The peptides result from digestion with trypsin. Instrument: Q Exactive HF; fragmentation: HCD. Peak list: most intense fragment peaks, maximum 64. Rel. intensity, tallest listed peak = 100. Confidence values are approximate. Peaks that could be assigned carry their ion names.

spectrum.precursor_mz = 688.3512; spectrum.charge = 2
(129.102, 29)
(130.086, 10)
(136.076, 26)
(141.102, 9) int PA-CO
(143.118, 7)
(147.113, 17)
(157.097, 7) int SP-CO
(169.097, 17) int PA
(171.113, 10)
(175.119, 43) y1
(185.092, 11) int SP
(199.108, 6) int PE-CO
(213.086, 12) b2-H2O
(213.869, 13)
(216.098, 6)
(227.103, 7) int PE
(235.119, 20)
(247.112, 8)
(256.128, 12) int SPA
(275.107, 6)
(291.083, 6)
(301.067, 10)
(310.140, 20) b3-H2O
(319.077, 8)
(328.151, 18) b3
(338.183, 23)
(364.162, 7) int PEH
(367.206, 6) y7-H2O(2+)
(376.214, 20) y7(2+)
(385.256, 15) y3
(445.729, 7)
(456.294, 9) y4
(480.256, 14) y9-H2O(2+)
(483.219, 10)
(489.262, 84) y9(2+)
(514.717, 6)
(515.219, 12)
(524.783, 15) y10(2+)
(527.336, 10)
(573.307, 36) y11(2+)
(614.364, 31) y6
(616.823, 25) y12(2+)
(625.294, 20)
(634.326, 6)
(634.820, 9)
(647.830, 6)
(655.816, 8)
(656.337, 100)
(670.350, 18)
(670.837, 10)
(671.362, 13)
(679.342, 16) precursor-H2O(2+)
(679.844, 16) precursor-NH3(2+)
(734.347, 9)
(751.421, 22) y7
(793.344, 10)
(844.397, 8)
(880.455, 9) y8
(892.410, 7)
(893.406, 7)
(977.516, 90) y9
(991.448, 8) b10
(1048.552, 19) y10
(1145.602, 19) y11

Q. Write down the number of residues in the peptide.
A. Number of residues: 13.

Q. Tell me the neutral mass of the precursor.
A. 1374.688 Da. Working: subtract the proton mass 1.00728 from the m/z, then multiply by 2.

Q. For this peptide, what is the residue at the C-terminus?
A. Residue: arginine (R).

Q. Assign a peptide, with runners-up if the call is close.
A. (ac)-TSPAPEHSAAPLR
Confidence in the match: secure
Also possible: none in contention

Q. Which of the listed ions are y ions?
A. y1, y3, y4, y6, y7, y8, y9, y10, y11 and y12.